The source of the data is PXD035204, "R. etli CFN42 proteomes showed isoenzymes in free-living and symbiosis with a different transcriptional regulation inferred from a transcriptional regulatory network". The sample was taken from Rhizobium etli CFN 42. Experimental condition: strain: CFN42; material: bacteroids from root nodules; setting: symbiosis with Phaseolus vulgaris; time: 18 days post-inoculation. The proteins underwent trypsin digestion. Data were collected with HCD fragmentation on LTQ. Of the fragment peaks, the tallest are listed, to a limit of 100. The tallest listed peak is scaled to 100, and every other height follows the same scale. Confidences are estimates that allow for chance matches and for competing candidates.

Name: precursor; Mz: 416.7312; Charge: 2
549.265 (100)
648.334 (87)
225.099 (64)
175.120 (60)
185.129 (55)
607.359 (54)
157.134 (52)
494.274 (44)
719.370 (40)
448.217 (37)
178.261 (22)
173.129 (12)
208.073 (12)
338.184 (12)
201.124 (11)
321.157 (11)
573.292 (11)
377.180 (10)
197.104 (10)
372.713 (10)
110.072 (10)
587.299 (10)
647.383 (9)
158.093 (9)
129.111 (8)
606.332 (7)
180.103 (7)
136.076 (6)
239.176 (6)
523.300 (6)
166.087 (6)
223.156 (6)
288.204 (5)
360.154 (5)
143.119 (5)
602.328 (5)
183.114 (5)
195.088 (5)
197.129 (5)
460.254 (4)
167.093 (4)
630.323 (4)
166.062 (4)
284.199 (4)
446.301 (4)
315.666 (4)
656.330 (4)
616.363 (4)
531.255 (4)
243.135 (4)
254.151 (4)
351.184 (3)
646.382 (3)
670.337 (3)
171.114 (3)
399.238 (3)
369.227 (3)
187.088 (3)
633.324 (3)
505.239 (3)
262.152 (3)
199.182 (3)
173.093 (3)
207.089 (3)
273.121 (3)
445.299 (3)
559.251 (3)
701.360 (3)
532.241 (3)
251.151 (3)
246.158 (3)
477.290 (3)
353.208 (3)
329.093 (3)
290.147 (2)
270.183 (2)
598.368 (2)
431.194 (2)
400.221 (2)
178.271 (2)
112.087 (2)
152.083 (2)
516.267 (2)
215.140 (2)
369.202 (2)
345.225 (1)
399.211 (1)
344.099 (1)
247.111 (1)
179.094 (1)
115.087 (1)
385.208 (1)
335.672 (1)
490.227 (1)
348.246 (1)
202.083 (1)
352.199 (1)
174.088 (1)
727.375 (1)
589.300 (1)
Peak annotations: 112.087 -> immonium R-NH3; 143.119 -> int. AV-CO; 157.134 -> a2; 158.093 -> y1-NH3; 171.114 -> int. AV; 173.093 -> int. TA; 173.129 -> int. VT-CO; 175.120 -> y1; 183.114 -> int. VT-H2O; 185.129 -> b2; 201.124 -> int. VT; 273.121 -> y2-NH3; 284.199 -> b3; 290.147 -> y2; 315.666 -> y6-H2O++; 351.184 -> y7-H2O++; 360.154 -> y3-NH3; 377.180 -> y3; 431.194 -> y4-NH3; 448.217 -> y4; 531.255 -> y5-H2O; 532.241 -> y5-NH3; 549.265 -> y5; 630.323 -> y6-H2O; 648.334 -> y6; 701.360 -> y7-H2O; 719.370 -> y7
Candidates, best first:
  LAVTASDR (99%)
Formula: C34H61N11O13 | Mass error: +3.4 ppm | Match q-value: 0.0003 | Protein: 1-deoxy-D-xylulose 5-phosphate reductoisomerase (dxr, Q2K3K0) | Species: Rhizobium etli | Measured neutral mass: 831.448 Da